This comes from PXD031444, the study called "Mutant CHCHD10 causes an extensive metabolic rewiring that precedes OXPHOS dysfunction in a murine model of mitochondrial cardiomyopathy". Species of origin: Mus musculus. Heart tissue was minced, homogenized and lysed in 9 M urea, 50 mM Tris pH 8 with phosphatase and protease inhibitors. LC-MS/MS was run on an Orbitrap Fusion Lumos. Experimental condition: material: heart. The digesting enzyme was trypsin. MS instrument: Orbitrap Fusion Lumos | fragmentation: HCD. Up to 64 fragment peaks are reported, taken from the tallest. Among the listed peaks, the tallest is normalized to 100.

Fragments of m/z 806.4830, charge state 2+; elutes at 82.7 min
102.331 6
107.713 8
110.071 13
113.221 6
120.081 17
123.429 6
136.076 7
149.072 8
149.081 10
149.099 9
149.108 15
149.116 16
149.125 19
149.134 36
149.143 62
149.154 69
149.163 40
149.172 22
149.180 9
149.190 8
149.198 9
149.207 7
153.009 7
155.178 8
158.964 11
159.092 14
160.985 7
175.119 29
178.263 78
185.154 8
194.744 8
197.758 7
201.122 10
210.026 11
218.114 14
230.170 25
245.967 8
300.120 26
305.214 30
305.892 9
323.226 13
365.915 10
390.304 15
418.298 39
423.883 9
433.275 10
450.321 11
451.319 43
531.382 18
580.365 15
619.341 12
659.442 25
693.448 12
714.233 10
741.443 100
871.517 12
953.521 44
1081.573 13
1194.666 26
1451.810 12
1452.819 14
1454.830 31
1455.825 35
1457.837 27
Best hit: (+304.21)-ILQPDAPLWVR (secure)
PTMs: a TMTpro tag on the N-terminus
Mass error: +2.8 ppm
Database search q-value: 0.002
Species: Mus musculus
Precursor neutral mass: 1610.951 Da
Residues whose order the peaks leave open: P4-D5, A6-V10
Fragment matches: y6+ (741.443); y8+ (953.521); b1+ (418.298); intact tag (305.214); y1+ (175.119); y10+ (1194.666); b3+ (659.442); b2+ (531.382); a1+ (390.304); Imm-W (159.092); y9+ (1081.573); b5+ (871.517)